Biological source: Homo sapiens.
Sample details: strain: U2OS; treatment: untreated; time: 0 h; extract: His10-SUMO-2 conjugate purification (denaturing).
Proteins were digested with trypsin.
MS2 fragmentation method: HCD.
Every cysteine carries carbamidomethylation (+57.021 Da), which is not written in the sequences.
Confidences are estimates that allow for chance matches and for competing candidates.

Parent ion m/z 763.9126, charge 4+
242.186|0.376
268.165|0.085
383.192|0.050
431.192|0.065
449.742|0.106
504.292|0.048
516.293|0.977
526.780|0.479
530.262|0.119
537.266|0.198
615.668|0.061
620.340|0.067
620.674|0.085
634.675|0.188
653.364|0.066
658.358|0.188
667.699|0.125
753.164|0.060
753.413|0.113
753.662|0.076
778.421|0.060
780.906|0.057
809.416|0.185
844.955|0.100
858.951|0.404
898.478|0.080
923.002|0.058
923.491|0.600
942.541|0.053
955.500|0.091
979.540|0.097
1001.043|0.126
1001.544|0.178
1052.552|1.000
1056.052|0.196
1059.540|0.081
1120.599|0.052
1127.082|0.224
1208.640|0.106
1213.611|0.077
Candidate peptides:
1) [Carbamyl]-LKPGFEVKPSELEPLHGVPGPGLDPFPR (0.90)
Mods: carbamylation on the N-terminus
Monoisotopic mass: 3051.6182 Da
Mass error: +1.0 ppm
Intensity explained: 71%
Cleavages seen: 9 of 27
Taxon: Homo sapiens
Precursor neutral mass: 3051.621 Da
Assigned peaks:
242.186|0.376 [unknown]
268.165|0.085 [b2-NH3]
383.192|0.050 [internal PGLD]
431.192|0.065 [internal PGFE]
449.742|0.106 [y8^2+]
504.292|0.048 [internal PLHGV]
516.293|0.977 [y4]
526.780|0.479 [y10^2+]
530.262|0.119 [internal PGFEV]
537.266|0.198 [internal PGPGLD]
615.668|0.061 [b16^3+]
620.340|0.067 [unknown]
620.674|0.085 [unknown]
634.675|0.188 [b17^3+]
653.364|0.066 [unknown]
658.358|0.188 [internal PGFEVK]
667.699|0.125 [b18^3+]
753.164|0.060 [unknown]
753.413|0.113 [unknown]
753.662|0.076 [unknown]
778.421|0.060 [y15^2+]
780.906|0.057 [unknown]
809.416|0.185 [unknown]
844.955|0.100 [unknown]
858.951|0.404 [unknown]
898.478|0.080 [y8]
923.002|0.058 [b16^2+]
923.491|0.600 [y26^3+]
942.541|0.053 [b8]
955.500|0.091 [y9]
979.540|0.097 [unknown]
1001.043|0.126 [b18^2+]
1001.544|0.178 [b18^2+ isotope]
1052.552|1.000 [y10]
1056.052|0.196 [y20^2+]
1059.540|0.081 [unknown]
1120.599|0.052 [unknown]
1127.082|0.224 [unknown]
1208.640|0.106 [y12]
1213.611|0.077 [unknown]